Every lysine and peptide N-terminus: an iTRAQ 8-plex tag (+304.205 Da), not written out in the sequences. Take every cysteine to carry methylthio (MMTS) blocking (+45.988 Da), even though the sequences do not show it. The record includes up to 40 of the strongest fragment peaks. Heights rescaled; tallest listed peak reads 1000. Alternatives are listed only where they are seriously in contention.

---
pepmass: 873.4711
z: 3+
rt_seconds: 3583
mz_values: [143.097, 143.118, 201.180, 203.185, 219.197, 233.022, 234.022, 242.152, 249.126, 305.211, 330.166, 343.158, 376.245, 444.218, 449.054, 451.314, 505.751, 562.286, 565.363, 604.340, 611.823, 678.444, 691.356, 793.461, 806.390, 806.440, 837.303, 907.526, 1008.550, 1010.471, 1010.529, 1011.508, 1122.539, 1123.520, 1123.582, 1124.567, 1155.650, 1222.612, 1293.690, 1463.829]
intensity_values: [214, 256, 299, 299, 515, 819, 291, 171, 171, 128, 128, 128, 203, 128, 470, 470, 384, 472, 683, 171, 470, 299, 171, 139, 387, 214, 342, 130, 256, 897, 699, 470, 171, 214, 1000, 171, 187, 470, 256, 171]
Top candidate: ANNSDFGLVAAVFTNDINK
Assignment confidence: very strong
Alternatives: none
PTMs: only the fixed ones | Elemental formula: C102[13C]14H184N30[15N]2O36 | Mass error: -1.8 ppm | Share of listed intensity explained: 41% | Backbone bonds with an ion: 14 of 18 | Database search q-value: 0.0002 | Measured neutral mass: 2617.391 Da | Order not fixed by the main ion series: F6-G7, V9-A10, A11-V12
Fragment assignments: 305.21 intact tag | 343.16 NDI internal | 376.25 b1 | 451.31 y1 | 565.36 y2 | 604.34 b3 | 678.44 y3 | 691.36 b4 | 793.46 y4 | 806.39 b5 | 907.53 y5 | 1008.55 y6 | 1010.47 b7 | 1123.58 b8 | 1155.65 y7 | 1293.69 b10

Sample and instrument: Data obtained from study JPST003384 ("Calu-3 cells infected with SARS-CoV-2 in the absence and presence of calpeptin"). This sample is of Homo sapiens origin. Sample details: strain: Calu-3; material: cells. Proteins were subjected to digestion with trypsin. Spectra from TripleTOF 5600.